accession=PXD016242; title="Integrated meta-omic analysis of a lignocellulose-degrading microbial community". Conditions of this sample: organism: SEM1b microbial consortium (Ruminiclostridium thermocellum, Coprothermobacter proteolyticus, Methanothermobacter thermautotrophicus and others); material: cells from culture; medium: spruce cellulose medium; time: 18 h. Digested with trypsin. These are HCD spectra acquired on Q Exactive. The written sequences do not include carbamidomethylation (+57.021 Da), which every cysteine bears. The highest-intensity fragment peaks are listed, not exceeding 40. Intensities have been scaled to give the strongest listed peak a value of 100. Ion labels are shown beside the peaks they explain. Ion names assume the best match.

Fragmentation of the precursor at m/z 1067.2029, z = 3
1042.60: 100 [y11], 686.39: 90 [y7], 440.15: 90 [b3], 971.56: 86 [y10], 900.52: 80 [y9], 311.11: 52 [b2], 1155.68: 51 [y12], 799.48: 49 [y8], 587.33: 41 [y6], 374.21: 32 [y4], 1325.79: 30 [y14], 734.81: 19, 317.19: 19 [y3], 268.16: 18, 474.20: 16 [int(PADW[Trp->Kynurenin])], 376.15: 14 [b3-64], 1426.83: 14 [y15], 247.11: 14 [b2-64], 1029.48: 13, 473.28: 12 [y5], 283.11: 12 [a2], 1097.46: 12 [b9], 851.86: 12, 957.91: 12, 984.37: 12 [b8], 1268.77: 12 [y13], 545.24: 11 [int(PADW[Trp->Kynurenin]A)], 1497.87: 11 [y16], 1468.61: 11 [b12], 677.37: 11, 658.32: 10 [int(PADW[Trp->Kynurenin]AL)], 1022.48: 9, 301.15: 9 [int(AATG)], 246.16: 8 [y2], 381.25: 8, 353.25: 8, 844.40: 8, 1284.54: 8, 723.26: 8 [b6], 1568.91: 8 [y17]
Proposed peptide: M[Oxidation]YEPADW[Trp->Kynurenin]ALWNAYAATGLLAATIVNVGAAR (confidence 0.85)
PTMs: oxidation on M1 and oxidation to kynurenine on W7
Theoretical neutral mass: 3198.5808 Da
Share of listed intensity explained: 88%
Protein match: Methyl-coenzyme M reductase II subunit beta (mrtB, P21111)
Position in protein: 293-322
Taxon: Methanothermobacter thermautotrophicus
Residues the ladder does not order: M1-Y2, P4-D6, W7-A8, W10-A12, A29-R30